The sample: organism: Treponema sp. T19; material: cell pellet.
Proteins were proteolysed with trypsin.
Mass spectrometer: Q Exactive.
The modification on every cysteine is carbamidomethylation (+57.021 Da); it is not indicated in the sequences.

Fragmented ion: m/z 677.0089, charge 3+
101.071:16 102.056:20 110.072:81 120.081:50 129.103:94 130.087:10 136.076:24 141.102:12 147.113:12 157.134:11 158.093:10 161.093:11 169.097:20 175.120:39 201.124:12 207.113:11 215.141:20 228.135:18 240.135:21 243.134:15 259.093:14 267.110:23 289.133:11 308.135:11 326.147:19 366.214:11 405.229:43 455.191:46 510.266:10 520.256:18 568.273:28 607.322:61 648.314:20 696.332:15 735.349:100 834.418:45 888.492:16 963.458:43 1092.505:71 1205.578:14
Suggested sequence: TSHEIQKIEEVSQDVMR
Assignment confidence: 0.99
Theoretical neutral mass: 2027.9946 Da
Explained intensity: 65%
Backbone bonds with an ion: 13 of 16
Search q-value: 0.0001
Source protein: Pyruvate:ferredoxin (Flavodoxin) oxidoreductase (HMPREF9195_00206, A0AA87NRN2)
Position in protein: 177-193
Measured neutral mass: 2028.005 Da
Peak identities:
y6 735.35
imm(H) 110.07
y9 1092.51
b4 455.19
y7 834.42
y3 405.23
y8 963.46
y1 175.12
b5 568.27
int. HE 267.11
imm(E) 102.06
int. EI-CO 215.14
y5 648.31
b3 326.15
y4 520.26
imm(Q) 101.07
int. EI 243.13
b6 696.33
int. EE 259.09
y10 1205.58
y2-NH3 289.13
b3-H2O 308.14
a2 161.09
y1-NH3 158.09